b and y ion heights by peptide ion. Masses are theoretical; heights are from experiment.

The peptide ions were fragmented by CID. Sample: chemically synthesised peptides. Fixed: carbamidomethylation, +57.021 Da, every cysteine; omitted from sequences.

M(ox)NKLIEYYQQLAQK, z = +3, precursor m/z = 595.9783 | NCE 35
262.086 8 b2
275.171 14 y2
294.179 9 y5++
308.678 2 b5++
346.208 48 y3
358.208 18 y6++
373.199 9 b6++
390.181 8 b3
439.740 42 y7++
454.731 77 b7++
459.293 41 y4
503.265 31 b4
521.272 37 y8++
536.263 81 b8++
585.793 4 y9++
587.351 100 y5
600.292 2 b9++
616.349 22 b5
642.335 34 y10++
664.321 67 b10++
715.410 79 y6
720.863 96 b11++
745.391 28 b6
756.382 76 b12++
762.925 8 y12++
819.946 8 y13++
820.411 56 b13++
878.473 27 y7
908.455 49 b7
1041.536 5 y8
1071.518 14 b8
1199.577 3 b9

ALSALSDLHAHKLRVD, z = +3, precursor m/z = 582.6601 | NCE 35
185.128 3 b2
272.160 2 b3
343.198 2 b4
419.748 2 y7++
456.282 3 b5
488.278 2 y8++
502.298 2 y4
544.820 7 y9++
558.793 6 b11++
602.333 5 y10++
622.841 2 b12++
645.849 18 y11++
658.341 1 b7
702.391 28 y12++
737.910 20 y13++
781.426 100 y14++
838.489 1 y7

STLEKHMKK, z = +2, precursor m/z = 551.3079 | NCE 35
189.087 3 b2
275.208 8 y2
302.171 1 b3
400.726 2 y6++
406.248 7 y3
414.208 2 b7++
431.214 11 b4
457.268 30 y7++
478.255 52 b8++
507.792 9 y8++
543.307 100 y4
559.309 2 b5
671.402 19 y5
696.367 2 b6
800.445 12 y6
827.408 20 b7
913.529 8 y7
955.503 32 b8

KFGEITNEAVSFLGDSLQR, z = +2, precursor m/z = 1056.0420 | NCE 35
303.178 1 y2
416.262 3 y3
462.235 3 b4
495.748 1 b9++
503.294 56 y4
545.282 1 b10++
575.319 8 b5
596.820 1 y11++
618.321 6 y5
661.341 10 y12++
662.333 4 b12++
675.342 34 y6
676.366 19 b6
718.362 2 y13++
747.385 2 b14++
768.886 2 y14++
788.426 30 y7
790.409 8 b7
804.899 2 b15++
889.950 2 y16++
904.957 4 b17++
918.460 2 y17++
919.452 18 b8
935.495 25 y8
968.986 2 b18++
990.489 14 b9
991.995 11 y18++
1022.527 100 y9
1089.557 29 b10
1121.595 35 y10
1176.589 7 b11
1192.632 48 y11
1321.675 17 y12
1323.658 13 b12
1435.718 18 y13
1436.742 30 b13
1493.763 3 b14
1536.765 40 y14
1608.790 25 b15
1649.849 9 y15
1695.822 1 b16
1778.892 1 y16
1808.906 1 b17
1835.913 6 y17
1936.965 4 b18
1982.982 2 y18